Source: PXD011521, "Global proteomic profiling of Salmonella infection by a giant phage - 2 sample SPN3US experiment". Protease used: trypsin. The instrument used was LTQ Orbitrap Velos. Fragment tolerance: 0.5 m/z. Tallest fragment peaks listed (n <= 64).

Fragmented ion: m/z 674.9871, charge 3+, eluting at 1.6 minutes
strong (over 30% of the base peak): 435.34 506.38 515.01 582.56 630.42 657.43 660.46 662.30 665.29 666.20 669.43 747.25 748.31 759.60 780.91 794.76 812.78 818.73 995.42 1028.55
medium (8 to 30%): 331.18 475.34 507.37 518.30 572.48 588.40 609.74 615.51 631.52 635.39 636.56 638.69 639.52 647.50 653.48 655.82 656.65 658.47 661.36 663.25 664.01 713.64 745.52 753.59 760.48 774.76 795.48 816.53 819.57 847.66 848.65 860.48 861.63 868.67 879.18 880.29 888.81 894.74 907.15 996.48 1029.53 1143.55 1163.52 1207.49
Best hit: LFADAFSQDPDFYAFIR
Match confidence: very strong, 99%
Lower-ranked matches: nothing close
Modified residues: none
Chemical formula: C97H131N21O27
Precursor error: -6.3 ppm
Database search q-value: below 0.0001
Order taken from the database: L1-A5, P10-D11, I16-R17
Annotation:
435.34	y3
506.38	y4
507.37	y4 isotope
515.01	y8^2+
518.30	b5
572.48	y9^2+
636.56	y10^2+
665.29	b6
666.20	b6 isotope
669.43	y5
753.59	y12^2+
759.60	b13^2+
794.76	b14^2+
816.53	y6
868.67	b15^2+
995.42	b9
996.48	b9 isotope
1028.55	y8
1029.53	y8 isotope
1143.55	y9
1207.49	b11